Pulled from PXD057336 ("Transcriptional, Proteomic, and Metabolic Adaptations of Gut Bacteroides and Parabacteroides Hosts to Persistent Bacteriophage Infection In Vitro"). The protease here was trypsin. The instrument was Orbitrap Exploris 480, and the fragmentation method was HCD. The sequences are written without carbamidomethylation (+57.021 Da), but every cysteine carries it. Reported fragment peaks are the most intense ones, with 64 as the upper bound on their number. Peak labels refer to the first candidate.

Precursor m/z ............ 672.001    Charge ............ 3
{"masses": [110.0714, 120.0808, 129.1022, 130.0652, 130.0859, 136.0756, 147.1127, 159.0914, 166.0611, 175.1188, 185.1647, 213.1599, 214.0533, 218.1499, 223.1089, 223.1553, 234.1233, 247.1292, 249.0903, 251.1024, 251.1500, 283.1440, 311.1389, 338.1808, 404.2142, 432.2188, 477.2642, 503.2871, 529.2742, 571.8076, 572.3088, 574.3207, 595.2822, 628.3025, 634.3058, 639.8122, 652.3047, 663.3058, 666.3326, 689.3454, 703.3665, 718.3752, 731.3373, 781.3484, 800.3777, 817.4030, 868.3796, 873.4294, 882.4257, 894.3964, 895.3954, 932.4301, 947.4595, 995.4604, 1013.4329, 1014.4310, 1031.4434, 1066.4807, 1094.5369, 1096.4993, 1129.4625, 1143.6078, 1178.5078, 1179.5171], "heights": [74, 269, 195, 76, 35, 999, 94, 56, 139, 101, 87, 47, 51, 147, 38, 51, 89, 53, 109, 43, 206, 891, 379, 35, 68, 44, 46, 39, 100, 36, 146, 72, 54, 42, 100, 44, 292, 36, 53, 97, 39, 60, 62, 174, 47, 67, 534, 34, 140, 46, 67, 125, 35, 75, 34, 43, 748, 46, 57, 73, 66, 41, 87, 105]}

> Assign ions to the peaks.
- imm(H), 110.0714
- y1-H2O, 129.1022
- y1-NH3, 130.0859
- y1, 147.1127
- imm(W), 159.0914
- y2, 218.1499
- a2, 223.1553
- b2, 251.1500
- b3, 338.1808
- y4, 404.2142
- y5, 503.2871
- y6, 574.3207
- y17^3+, 634.3058
- y7, 689.3454
- y8-NH3, 800.3777
- y8, 817.4030
- y16^2+, 882.4257
- y9, 932.4301

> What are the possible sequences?
IHSLKDTWTDQDAVADAK
Reliability: almost certain